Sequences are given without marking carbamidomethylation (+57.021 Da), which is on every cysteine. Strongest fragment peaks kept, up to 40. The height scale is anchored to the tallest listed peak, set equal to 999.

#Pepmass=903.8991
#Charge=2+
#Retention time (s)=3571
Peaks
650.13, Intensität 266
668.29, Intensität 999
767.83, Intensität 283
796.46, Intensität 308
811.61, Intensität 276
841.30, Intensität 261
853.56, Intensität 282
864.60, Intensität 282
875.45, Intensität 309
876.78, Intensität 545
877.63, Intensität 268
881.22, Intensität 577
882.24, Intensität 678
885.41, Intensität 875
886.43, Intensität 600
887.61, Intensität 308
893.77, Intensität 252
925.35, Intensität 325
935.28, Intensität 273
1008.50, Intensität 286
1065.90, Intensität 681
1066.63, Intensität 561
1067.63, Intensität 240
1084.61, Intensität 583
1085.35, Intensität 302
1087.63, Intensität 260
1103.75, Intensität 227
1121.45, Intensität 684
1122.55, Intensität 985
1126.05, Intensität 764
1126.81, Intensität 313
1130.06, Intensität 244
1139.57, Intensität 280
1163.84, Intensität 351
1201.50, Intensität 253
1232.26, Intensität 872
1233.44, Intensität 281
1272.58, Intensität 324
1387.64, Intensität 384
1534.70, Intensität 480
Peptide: (+26)-VFFDDQM(ox)TIDYNEK
Assignment confidence: fair, 75%
Neutral mass: 1805.784 Da
Explained peaks:
* 668.29 = y5
* 767.83 = y12++
* 841.30 = y13++
* 882.24 = y7
* 925.35 = b7
* 1008.50 = b8-H2O
* 1139.57 = b9
* 1272.58 = y10
* 1387.64 = y11
* 1534.70 = y12

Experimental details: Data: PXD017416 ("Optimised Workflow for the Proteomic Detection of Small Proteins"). Organism of origin: Bacillus subtilis subsp. subtilis str. 168. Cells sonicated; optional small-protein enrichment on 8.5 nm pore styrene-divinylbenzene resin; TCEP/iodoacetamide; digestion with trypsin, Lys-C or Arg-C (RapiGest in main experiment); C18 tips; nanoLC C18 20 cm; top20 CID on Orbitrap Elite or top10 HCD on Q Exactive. Recorded for this sample: strain: 168 trp+; material: cells (intracellular proteins); extract: Lys-C digest; method: LTQ Orbitrap Elite, CID. Proteins were digested with trypsin. Fragmentation type: CID. Fragment masses are of low resolution, good to about 0.5 m/z.